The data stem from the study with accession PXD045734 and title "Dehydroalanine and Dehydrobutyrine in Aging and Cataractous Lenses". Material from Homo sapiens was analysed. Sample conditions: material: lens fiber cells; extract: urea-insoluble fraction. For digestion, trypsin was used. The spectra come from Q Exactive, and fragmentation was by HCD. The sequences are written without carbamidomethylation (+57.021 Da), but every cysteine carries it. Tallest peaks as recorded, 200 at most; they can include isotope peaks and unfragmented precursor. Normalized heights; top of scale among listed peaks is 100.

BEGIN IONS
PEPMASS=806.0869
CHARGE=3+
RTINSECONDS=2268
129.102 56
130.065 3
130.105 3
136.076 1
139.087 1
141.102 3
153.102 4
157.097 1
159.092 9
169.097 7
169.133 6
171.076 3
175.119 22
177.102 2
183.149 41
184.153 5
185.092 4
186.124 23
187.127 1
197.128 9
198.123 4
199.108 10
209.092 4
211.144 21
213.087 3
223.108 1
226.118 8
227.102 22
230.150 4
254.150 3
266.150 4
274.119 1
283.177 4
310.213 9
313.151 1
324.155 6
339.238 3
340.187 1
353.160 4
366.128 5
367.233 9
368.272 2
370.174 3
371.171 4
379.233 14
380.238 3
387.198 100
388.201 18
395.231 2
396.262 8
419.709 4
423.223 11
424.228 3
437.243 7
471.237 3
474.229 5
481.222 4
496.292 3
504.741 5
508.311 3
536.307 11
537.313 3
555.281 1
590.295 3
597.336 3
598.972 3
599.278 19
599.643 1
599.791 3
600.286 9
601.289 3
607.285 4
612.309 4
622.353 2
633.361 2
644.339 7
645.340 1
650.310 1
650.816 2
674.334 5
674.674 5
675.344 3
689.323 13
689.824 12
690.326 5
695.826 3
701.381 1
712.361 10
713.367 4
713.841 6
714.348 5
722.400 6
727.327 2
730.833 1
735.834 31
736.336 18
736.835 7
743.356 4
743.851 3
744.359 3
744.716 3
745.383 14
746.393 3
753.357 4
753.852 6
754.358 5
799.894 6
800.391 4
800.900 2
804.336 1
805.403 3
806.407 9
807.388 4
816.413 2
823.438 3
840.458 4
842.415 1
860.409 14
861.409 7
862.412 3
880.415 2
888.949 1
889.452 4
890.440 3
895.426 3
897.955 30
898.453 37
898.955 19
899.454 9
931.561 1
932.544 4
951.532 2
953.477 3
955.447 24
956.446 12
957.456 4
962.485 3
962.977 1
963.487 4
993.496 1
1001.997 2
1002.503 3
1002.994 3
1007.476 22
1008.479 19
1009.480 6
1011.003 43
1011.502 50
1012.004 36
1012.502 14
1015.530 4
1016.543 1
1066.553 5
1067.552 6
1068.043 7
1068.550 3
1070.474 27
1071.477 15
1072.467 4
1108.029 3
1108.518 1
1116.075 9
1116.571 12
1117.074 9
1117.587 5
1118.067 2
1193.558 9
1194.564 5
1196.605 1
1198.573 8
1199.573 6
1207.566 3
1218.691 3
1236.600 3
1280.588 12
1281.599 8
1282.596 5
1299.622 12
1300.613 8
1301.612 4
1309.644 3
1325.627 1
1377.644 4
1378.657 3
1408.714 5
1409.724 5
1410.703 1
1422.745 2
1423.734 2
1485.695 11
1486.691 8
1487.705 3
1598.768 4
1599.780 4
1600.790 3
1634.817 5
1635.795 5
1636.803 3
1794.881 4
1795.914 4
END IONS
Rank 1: GKPLPEPVLWTKDGGELPDPDR
Match confidence: 99%
Molecular formula: C109H170N28O34
Calculated mass: 2415.2434 Da
Explained intensity: 61%
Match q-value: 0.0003
Protein: Cell adhesion molecule 2 (CADM2, Q8N3J6)
Protein positions: 252-273
Species: Homo sapiens
Neutral mass: 2415.239 Da
Labelled peaks: 159.092 imm. W, 169.097 b2-NH3, 169.133 internal PV-CO, 175.119 y1, 183.149 internal PL-CO, 184.153 internal PL-CO iso1, 185.092 internal PD-CO, 186.124 b2, 187.127 b2 iso1, 197.128 internal PV, 199.108 internal PE-CO, 209.092 internal PE-H2O, 211.144 internal PL, 213.087 internal PD, 227.102 internal PE, 230.150 internal TK, 266.150 b3-NH3, 283.177 b3, 310.213 internal PVL, 324.155 internal PEP, 339.238 internal KPL, 340.187 internal LPE, 370.174 y3-NH3, 379.233 b4-NH3, 380.238 b4-NH3 iso1, 387.198 y3, 388.201 y3 iso1, 396.262 b4, 423.223 internal PEPV, 424.228 internal PEPV iso1, 437.243 internal PLPE, 496.292 internal PVLW, 536.307 internal PEPVL, 537.313 internal PEPVL iso1, 597.336 internal PVLWT, 599.278 y5, 599.791 y11++, 600.286 y5 iso1, 601.289 y5 iso2, 622.353 b6, 633.361 internal PLPEPV, 650.310 y12++, 712.361 y6, 713.367 y6 iso1, 722.400 b13-H2O++, 743.356 y13++, 743.851 y13++ iso1, 744.359 y13++ iso2, 799.894 y14++, 800.391 y14++ iso1, 880.415 y8-H2O, 888.949 y16-H2O++, 889.452 y16-NH3++, 897.955 y16++, 898.453 y16++ iso1, 898.955 y16++ iso2, 899.454 y16++ iso3, 931.561 b9, 953.477 y17-H2O++, 955.447 y9, 956.446 y9 iso1, 957.456 y9 iso2, 962.485 y17++, 1001.997 y18-H2O++, 1002.503 y18-H2O++ iso1, 1011.003 y18++, 1011.502 y18++ iso1, 1012.004 y18++ iso2, 1012.502 y18++ iso3, 1015.530 b19++, 1067.552 y19++, 1070.474 y10, 1071.477 y10 iso1, 1116.075 y20++, 1116.571 y20++ iso1, 1117.074 y20++ iso2, 1198.573 y11, 1199.573 y11 iso1, 1218.691 b11, 1299.622 y12, 1485.695 y13, 1486.691 y13 iso1, 1487.705 y13 iso2, 1598.768 y14, 1599.780 y14 iso1, 1600.790 y14 iso2, 1794.881 y16